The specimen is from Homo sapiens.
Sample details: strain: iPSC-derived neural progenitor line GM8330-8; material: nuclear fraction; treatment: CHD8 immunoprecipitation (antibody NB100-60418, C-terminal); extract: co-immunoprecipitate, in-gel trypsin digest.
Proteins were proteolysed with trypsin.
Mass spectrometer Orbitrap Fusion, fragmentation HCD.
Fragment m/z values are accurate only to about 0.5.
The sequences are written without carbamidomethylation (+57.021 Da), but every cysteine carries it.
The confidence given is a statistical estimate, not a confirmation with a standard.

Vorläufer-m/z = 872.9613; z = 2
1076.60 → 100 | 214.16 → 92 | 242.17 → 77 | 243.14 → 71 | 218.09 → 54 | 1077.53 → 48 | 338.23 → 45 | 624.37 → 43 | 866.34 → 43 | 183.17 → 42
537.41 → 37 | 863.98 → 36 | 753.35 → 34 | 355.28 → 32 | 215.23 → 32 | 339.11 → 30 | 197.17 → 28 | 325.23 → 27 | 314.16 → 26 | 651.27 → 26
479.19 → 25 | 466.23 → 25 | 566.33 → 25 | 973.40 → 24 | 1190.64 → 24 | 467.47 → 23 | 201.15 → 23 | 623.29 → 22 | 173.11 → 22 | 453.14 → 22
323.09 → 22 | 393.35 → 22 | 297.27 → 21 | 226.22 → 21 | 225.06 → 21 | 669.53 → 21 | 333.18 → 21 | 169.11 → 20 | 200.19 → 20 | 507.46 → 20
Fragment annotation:
  1076.60 y10
  214.16 a2
  242.17 b2
  218.09 y2
  1077.53 y10 iso1
  338.23 b3-NH3
  624.37 y6
  866.34 y8
  537.41 y5 or b5-H2O
  863.98 precursor-H2O^2+
  753.35 y7
  355.28 b3
  651.27 b6-H2O
  466.23 b4-H2O
  1190.64 y11
  201.15 y2-NH3
  225.06 b2-NH3
  669.53 b6
  333.18 y3
  200.19 y2-H2O
Rank 1: QLLQ(+0.98)ANPILESFGN(+0.98)AK
ID confidence: moderate
Other candidates: Q(+0.98)LLQANPILESFGN(+0.98)AK (very low)
The fragments leave the site open.
Source protein: Myosin-10 (MYH10, P35580); Location: 217-232; Organism: Homo sapiens